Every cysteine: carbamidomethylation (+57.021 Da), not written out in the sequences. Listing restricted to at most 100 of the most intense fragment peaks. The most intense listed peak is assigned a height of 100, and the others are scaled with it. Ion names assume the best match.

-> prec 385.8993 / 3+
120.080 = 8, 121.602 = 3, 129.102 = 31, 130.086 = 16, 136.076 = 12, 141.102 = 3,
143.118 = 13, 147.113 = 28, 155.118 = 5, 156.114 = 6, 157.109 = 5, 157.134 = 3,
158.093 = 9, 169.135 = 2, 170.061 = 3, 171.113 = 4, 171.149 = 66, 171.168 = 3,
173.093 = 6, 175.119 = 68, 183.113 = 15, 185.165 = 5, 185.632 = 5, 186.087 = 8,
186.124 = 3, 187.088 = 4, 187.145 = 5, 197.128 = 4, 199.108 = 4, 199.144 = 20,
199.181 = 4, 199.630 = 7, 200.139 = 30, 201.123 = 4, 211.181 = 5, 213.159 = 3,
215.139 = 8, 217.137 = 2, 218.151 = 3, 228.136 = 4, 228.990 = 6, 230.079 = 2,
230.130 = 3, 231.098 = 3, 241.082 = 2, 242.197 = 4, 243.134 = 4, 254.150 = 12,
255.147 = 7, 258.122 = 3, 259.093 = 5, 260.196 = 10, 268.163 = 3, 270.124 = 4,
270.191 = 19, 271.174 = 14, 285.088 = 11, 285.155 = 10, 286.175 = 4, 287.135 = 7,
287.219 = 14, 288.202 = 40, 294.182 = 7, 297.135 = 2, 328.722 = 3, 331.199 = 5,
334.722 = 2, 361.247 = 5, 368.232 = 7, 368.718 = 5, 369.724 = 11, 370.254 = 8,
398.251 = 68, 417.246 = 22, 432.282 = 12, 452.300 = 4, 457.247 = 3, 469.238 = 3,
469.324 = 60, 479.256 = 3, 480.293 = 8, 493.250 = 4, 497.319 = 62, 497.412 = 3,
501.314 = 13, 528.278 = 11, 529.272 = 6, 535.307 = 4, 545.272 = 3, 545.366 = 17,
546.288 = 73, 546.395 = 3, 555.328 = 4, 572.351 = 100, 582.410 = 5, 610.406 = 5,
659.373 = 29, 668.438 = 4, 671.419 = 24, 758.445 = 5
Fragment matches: 175.119 (y1), 288.202 (y2), 417.246 (y3), 546.288 (y4), 659.373 (y5), 758.445 (y6), 270.191 (b2), 398.251 (b3), 199.630 (b3(2+)), 497.319 (b4), 610.406 (b5), 157.109 (y1-H2O), 158.093 (y1-NH3), 271.174 (y2-NH3), 528.278 (y4-H2O), 480.293 (b4-NH3), 242.197 (a2), 370.254 (a3), 469.324 (a4), 582.410 (a5)
Ranking:
  RIQVLEELR - secure, 99%
PTMs: none | Molecular formula: C50H90N16O15 | Mass error: -0.9 ppm | Matched intensity: 42% | Bond coverage: 7 of 8 | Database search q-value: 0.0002 | Neutral mass: 1154.676 Da | Stretches of unproven order: R1-I2

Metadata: Experimental condition: organism: Metallosphaera javensis; material: whole cells; treatment: none (host monoculture). The digestion used trypsin. The peptide ions were fragmented by HCD; the mass spectrometer was Orbitrap Exploris 480.